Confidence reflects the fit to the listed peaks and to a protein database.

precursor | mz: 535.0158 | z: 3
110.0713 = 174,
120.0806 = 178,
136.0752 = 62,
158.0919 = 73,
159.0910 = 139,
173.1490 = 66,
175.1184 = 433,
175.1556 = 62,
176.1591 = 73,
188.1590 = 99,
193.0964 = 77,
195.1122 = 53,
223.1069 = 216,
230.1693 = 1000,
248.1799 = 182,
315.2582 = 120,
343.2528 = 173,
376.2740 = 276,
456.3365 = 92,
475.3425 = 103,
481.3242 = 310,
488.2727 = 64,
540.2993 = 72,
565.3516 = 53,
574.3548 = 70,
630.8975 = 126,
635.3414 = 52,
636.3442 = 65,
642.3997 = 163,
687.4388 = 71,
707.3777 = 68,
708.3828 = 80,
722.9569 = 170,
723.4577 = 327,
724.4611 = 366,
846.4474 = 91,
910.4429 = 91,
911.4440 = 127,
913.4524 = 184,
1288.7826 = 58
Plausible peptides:
* [+229.1629]-ILADK[+229.1629]EVK[+229.1629] (confidence 99%)
Modified residues: a TMT 6/10/11-plex tag on the N-terminus, a TMT 6/10/11-plex tag on K5 and a TMT 6/10/11-plex tag on K8 | Molecular formula: C65[13C]12H134N13[15N]3O19 | Calculated monoisotopic mass: 1602.0325 Da | Intensity explained: 40% | Backbone bonds with an ion: 5 of 7 | Order not shown by the fragments: A3-D4, K5-E6
Fragment assignments: [(230.1693, "tag ion"), (315.2582, "a1"), (343.2528, "b1"), (376.2740, "y1"), (456.3365, "b2"), (475.3425, "y2"), (481.3242, "y4++"), (565.3516, "y6-H2O++"), (574.3548, "y6++"), (630.8975, "y7++"), (642.3997, "b4")]

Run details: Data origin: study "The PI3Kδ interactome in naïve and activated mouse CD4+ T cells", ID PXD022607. The material is from Mus musculus. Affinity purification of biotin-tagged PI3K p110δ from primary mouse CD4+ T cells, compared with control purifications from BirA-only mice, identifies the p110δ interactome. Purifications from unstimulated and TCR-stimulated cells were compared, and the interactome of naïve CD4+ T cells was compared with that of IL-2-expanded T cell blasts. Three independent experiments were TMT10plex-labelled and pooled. Protease used: trypsin. The spectra come from Q Exactive Plus, and fragmentation was by HCD.